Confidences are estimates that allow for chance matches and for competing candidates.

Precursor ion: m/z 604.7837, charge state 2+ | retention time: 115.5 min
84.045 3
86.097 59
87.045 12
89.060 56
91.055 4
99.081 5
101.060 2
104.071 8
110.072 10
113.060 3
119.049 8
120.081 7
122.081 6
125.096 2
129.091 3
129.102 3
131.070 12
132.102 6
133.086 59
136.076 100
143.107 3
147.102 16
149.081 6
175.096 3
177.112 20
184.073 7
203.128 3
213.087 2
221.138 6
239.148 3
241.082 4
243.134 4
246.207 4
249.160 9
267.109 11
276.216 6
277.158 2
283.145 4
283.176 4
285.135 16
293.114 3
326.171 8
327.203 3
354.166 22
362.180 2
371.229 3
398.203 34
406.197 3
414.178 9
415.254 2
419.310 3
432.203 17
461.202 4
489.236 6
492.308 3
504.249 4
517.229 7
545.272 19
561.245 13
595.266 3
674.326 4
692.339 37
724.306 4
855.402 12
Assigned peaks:
y1 132.102
y3 398.203
y4 545.272
y5 692.339
y6 855.402
b2 241.082
b3 354.166
b4 517.229
y2-18 243.134
y5-18 674.326
a1 84.045
a2 213.087
a3 326.171
a4 489.236
HE internal 267.109
FH internal 285.135
ELY internal 406.197
FHE internal 414.178
FFH internal 432.203
FFHE internal 561.245
YFFH internal 595.266
imm. L/I 86.097
imm. H 110.072
imm. F 120.081
imm. Y 136.076
Rank 1: [-17.0265]-QELYFFHEL - 99%
Monoisotopic mass: 1207.5550 Da
Precursor error: -1.8 ppm
Bond coverage: 6 of 8
From protein: Threonine--tRNA ligase 1, cytoplasmic (TARS1, P26639)
Protein's organism: Homo sapiens
Precursor neutral mass: 1207.553 Da
Order not fixed by the main ion series: Q1-E2, H7-E8

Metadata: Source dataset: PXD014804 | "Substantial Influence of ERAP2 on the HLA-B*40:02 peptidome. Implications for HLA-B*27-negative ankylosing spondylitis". The origin of the sample is Homo sapiens. The analysis was done without digesting the sample with a protease. Recorded with HCD fragmentation (instrument: Q Exactive).